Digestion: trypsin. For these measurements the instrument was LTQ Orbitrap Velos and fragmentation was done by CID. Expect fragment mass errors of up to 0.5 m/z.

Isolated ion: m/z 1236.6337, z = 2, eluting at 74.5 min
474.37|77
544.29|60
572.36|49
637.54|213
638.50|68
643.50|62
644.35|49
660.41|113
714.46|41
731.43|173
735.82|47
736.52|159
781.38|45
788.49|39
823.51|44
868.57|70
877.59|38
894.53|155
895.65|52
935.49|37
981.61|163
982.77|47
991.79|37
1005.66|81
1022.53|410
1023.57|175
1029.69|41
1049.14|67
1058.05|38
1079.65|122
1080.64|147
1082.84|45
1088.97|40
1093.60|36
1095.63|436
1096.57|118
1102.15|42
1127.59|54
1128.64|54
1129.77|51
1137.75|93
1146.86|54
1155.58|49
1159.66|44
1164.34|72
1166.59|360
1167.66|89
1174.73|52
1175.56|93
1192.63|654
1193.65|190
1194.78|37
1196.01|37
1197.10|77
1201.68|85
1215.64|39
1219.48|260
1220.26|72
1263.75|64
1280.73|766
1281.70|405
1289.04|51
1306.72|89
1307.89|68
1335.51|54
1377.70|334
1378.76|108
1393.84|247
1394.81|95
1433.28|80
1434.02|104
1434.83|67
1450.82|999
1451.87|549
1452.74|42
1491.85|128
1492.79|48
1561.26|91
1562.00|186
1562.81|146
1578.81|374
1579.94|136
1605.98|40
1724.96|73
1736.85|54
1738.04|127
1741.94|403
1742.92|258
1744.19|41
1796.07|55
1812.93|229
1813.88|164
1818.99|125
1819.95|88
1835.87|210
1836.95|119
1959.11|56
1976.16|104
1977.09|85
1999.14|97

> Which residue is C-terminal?
Residue: lysine (K).

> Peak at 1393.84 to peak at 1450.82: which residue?
Observed 56.98, residue mass 57.02, matched to glycine (G).

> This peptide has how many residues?
The peptide is 22 residues long.

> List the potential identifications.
{"AQLLAYAYQGLNANNMVYDLVK": 0.99}

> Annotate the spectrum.
y4+ (474.37) | y5+ (637.54) | y5+ iso1 (638.50) | b6-NH3+ (643.50) | b6+ (660.41) | b7-NH3+ (714.46) | b7+ (731.43) | y6+ (736.52) | b8-NH3+ (877.59) | b8+ (894.53) | b8+ iso1 (895.65) | y8+ (981.61) | y8+ iso1 (982.77) | b9-NH3+ (1005.66) | b9+ (1022.53) | b9+ iso1 (1023.57) | b10+ (1079.65) | y19++ (1080.64) | y9+ (1095.63) | y9+ iso1 (1096.57) | y10+ (1166.59) | y10+ iso1 (1167.66) | b11-H2O+ (1174.73) | b11+ (1192.63) | b11+ iso1 (1193.65) | y11-NH3+ (1263.75) | y11+ (1280.73) | y11+ iso1 (1281.70) | b12+ (1306.72) | b12+ iso1 (1307.89) | b13+ (1377.70) | b13+ iso1 (1378.76) | y12+ (1393.84) | y12+ iso1 (1394.81) | y13+ (1450.82) | y13+ iso1 (1451.87) | b14+ (1491.85) | b14+ iso1 (1492.79) | y14+ (1578.81) | y14+ iso1 (1579.94) | b15+ (1605.98) | y15-NH3+ (1724.96) | b16+ (1736.85) | y15+ (1741.94) | y15+ iso1 (1742.92) | y16+ (1812.93) | y16+ iso1 (1813.88) | b17-NH3+ (1818.99) | b17-NH3+ iso1 (1819.95) | b17+ (1835.87) | b17+ iso1 (1836.95) | y17+ (1976.16) | y17+ iso1 (1977.09) | b18+ (1999.14)

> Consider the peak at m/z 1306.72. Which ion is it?
The ion observed at m/z 1306.72 is b12+. It represents the first 12 residues (AQLLAYAYQGLN), charge 1+.

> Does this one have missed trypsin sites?
None were missed.

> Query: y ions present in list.
y4, y5, y6, y8, y9, y10, y11, y12, y13, y14, y15, y16, y17 and y19.